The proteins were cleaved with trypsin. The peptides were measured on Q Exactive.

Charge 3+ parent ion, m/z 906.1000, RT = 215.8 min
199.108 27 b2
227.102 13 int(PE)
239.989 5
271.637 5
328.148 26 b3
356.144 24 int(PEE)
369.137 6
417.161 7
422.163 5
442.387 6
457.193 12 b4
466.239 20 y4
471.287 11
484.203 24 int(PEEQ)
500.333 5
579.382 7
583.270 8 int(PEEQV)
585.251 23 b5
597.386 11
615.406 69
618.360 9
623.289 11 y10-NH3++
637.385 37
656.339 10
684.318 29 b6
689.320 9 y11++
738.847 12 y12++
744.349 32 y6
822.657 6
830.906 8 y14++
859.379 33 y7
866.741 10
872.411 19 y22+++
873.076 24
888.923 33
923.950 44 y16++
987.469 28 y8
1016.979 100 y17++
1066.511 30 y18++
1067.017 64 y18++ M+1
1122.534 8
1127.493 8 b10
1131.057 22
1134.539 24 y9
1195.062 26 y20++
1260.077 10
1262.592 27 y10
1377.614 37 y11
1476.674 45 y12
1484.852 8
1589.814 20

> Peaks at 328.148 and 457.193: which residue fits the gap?
A gap of 129.045 fits glutamate (E), residue mass 129.043.

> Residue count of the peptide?
The peptide has 23 residues.

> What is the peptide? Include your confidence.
{"TPEEQVWADAIVDQFKDFMGSFR": "very strong, 99%"}